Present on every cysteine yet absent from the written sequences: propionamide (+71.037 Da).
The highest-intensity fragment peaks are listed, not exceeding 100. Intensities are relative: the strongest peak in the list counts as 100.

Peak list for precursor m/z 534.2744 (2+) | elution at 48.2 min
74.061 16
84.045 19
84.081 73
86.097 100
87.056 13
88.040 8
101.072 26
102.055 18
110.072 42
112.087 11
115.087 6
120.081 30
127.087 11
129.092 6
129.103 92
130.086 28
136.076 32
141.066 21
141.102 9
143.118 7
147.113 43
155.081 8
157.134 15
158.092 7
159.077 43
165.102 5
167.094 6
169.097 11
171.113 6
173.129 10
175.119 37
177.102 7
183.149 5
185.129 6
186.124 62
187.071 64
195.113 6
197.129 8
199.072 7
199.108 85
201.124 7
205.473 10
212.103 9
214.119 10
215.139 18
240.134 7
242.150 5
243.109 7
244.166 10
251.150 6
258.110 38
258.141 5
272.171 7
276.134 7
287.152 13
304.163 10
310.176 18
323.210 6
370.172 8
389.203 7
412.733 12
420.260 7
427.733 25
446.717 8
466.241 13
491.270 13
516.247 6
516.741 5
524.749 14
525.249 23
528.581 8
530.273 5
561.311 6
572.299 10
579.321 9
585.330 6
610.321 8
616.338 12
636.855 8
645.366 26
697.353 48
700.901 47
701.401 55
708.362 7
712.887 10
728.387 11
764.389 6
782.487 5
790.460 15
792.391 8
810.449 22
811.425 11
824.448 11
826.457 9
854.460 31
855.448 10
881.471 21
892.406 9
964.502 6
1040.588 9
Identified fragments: imm. E-H2O at 84.045; imm. K-NH3 at 84.081; imm. L/I at 86.097; imm. N at 87.056; imm. E at 102.055; y1-H2O at 129.103; y1-NH3 at 130.086; imm. Y at 136.076; y1 at 147.113; a2 at 159.077; b2 at 187.071; b3 at 258.110; y2 at 310.176; y5 at 610.321; y6 at 697.353; y8 at 881.471
Suggested sequence: GEALSNSVYK
Estimated probability: 0.99
Mods: none
Share of listed intensity explained: 37%
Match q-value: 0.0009
From protein: Zinc finger CCHC domain-containing protein 24 (ZCCHC24, Q8N2G6)
Species: Homo sapiens
Neutral mass: 1066.534 Da

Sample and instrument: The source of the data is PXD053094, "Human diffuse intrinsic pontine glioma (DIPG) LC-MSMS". The sample was prepared from Homo sapiens. The enzyme used for digestion was trypsin. Fragmentation by HCD; spectra measured on Q Exactive HF.